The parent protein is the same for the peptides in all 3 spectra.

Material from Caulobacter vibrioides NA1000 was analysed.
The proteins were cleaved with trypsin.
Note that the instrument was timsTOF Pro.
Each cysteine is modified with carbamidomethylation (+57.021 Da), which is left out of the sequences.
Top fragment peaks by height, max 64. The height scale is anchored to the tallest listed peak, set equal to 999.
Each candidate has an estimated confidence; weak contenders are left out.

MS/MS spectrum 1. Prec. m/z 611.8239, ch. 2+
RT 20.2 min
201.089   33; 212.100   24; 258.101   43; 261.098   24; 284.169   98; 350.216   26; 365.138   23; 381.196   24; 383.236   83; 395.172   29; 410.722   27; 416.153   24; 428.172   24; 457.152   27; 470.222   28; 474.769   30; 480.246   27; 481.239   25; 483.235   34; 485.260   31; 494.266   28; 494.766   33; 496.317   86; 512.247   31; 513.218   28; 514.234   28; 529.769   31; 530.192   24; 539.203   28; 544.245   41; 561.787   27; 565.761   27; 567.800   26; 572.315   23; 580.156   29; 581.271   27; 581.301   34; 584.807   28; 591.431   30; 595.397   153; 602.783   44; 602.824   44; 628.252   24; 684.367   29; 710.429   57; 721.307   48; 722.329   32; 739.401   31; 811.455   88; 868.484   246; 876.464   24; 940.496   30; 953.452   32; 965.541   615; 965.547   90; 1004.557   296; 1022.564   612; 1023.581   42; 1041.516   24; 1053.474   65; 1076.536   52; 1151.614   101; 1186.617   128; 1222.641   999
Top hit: AQ(deam)GPGTDVLVHK
Estimated probability: 0.98
Explained peaks:
201.089   33 b(2); 212.100   24 ?; 258.101   43 ?; 261.098   24 ?; 284.169   98 y(2); 350.216   26 internal LVH; 365.138   23 ?; 381.196   24 ?; 383.236   83 y(3); 395.172   29 ?; 410.722   27 ?; 416.153   24 ?; 428.172   24 ?; 457.152   27 ?; 470.222   28 internal PGTDV; 474.769   30 y(9)-NH3^2; 480.246   27 ?; 481.239   25 ?; 483.235   34 ?; 485.260   31 ?; 494.266   28 ?; 494.766   33 ?; 496.317   86 y(4); 512.247   31 ?; 513.218   28 ?; 514.234   28 ?; 529.769   31 b(11)-H2O^2; 530.192   24 ?; 539.203   28 ?; 544.245   41 ?; 561.787   27 ?; 565.761   27 ?; 567.800   26 y(11)-NH3^2; 572.315   23 ?; 580.156   29 ?; 581.271   27 ?; 581.301   34 ?; 584.807   28 ?; 591.431   30 ?; 595.397   153 y(5); 602.783   44 ?; 602.824   44 precursor-H2O^2; 628.252   24 b(7); 684.367   29 ?; 710.429   57 y(6); 721.307   48 ?; 722.329   32 ?; 739.401   31 ?; 811.455   88 y(7); 868.484   246 y(8); 876.464   24 ?; 940.496   30 ?; 953.452   32 ?; 965.541   615 y(9); 965.547   90 ?; 1004.557   296 y(10)-H2O; 1022.564   612 y(10); 1023.581   42 ?; 1041.516   24 ?; 1053.474   65 ?; 1076.536   52 b(11); 1151.614   101 y(11); 1186.617   128 ?; 1222.641   999 precursor

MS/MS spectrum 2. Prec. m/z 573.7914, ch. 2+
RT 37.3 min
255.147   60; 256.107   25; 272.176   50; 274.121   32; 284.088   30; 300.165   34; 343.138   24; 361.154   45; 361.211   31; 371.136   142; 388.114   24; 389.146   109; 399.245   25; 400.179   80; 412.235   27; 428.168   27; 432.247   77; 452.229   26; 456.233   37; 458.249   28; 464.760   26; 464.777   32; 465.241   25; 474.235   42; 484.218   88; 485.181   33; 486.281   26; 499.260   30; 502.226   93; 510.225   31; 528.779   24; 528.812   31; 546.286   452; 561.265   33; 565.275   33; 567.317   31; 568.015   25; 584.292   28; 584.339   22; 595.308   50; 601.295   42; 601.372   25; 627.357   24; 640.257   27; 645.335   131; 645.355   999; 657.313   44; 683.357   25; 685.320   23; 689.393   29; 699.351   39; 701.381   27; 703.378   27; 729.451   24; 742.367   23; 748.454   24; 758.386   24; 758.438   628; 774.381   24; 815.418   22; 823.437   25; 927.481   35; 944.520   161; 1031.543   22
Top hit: N(deam)SWLVNADVK
Estimated probability: 0.99
Explained peaks:
255.147   60 ?; 256.107   25 ?; 272.176   50 ?; 274.121   32 ?; 284.088   30 ?; 300.165   34 ?; 343.138   24 ?; 361.154   45 a(3); 361.211   31 y(3); 371.136   142 b(3)-H2O; 388.114   24 ?; 389.146   109 b(3); 399.245   25 ?; 400.179   80 internal VNAD; 412.235   27 ?; 428.168   27 ?; 432.247   77 y(4); 452.229   26 ?; 456.233   37 ?; 458.249   28 ?; 464.760   26 ?; 464.777   32 ?; 465.241   25 ?; 474.235   42 a(4); 484.218   88 b(4)-H2O; 485.181   33 ?; 486.281   26 ?; 499.260   30 ?; 502.226   93 b(4); 510.225   31 ?; 528.779   24 ?; 528.812   31 ?; 546.286   452 y(5); 561.265   33 ?; 565.275   33 precursor-NH3^2; 567.317   31 ?; 568.015   25 ?; 584.292   28 ?; 584.339   22 ?; 595.308   50 ?; 601.295   42 b(5); 601.372   25 ?; 627.357   24 y(6)-H2O; 640.257   27 ?; 645.335   131 ?; 645.355   999 y(6); 657.313   44 ?; 683.357   25 ?; 685.320   23 ?; 689.393   29 ?; 699.351   39 ?; 701.381   27 ?; 703.378   27 ?; 729.451   24 ?; 742.367   23 ?; 748.454   24 ?; 758.386   24 ?; 758.438   628 y(7); 774.381   24 ?; 815.418   22 ?; 823.437   25 ?; 927.481   35 y(8)-NH3; 944.520   161 y(8); 1031.543   22 y(9)

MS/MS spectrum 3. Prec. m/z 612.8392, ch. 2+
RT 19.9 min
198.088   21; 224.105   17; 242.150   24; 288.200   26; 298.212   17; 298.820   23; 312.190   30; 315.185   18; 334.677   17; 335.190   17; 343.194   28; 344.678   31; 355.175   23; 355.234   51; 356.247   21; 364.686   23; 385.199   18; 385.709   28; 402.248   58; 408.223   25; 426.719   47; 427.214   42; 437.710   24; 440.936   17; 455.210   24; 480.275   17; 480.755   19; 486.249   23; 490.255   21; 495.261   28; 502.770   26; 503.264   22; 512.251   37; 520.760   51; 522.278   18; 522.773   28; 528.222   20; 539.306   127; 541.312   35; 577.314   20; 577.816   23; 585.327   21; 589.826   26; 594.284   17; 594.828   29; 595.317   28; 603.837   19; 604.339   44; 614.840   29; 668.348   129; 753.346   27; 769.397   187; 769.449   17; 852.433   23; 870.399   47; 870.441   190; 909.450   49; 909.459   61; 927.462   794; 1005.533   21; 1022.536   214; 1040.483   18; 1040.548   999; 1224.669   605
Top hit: AILGTTEHNIR
Estimated probability: 0.99
Explained peaks:
198.088   21 ?; 224.105   17 ?; 242.150   24 ?; 288.200   26 y(2); 298.212   17 b(3); 298.820   23 ?; 312.190   30 ?; 315.185   18 ?; 334.677   17 y(5)^2; 335.190   17 ?; 343.194   28 ?; 344.678   31 ?; 355.175   23 ?; 355.234   51 b(4); 356.247   21 ?; 364.686   23 ?; 385.199   18 y(6)^2; 385.709   28 ?; 402.248   58 y(3); 408.223   25 ?; 426.719   47 y(7)-H2O^2; 427.214   42 y(7)-NH3^2; 437.710   24 ?; 440.936   17 ?; 455.210   24 ?; 480.275   17 ?; 480.755   19 ?; 486.249   23 ?; 490.255   21 ?; 495.261   28 ?; 502.770   26 ?; 503.264   22 ?; 512.251   37 ?; 520.760   51 ?; 522.278   18 y(4)-NH3; 522.773   28 ?; 528.222   20 ?; 539.306   127 y(4); 541.312   35 ?; 577.314   20 y(10)^2; 577.816   23 y(10)^2 iso1; 585.327   21 ?; 589.826   26 ?; 594.284   17 ?; 594.828   29 ?; 595.317   28 ?; 603.837   19 precursor-H2O^2; 604.339   44 ?; 614.840   29 ?; 668.348   129 y(5); 753.346   27 ?; 769.397   187 y(6); 769.449   17 ?; 852.433   23 y(7)-H2O; 870.399   47 ?; 870.441   190 y(7); 909.450   49 y(8)-H2O; 909.459   61 ?; 927.462   794 y(8); 1005.533   21 ?; 1022.536   214 y(9)-H2O; 1040.483   18 ?; 1040.548   999 y(9); 1224.669   605 precursor

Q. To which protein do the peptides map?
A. OmpW family outer membrane cation channel (ompW, A0A0H3C811).

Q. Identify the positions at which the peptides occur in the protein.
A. AILGTTEHNIR (85-95), AQGPGTDVLVHK (96-107), NSWLVNADVK (171-180).

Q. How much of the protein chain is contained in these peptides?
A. That is 33 of 214 residues, so 15%.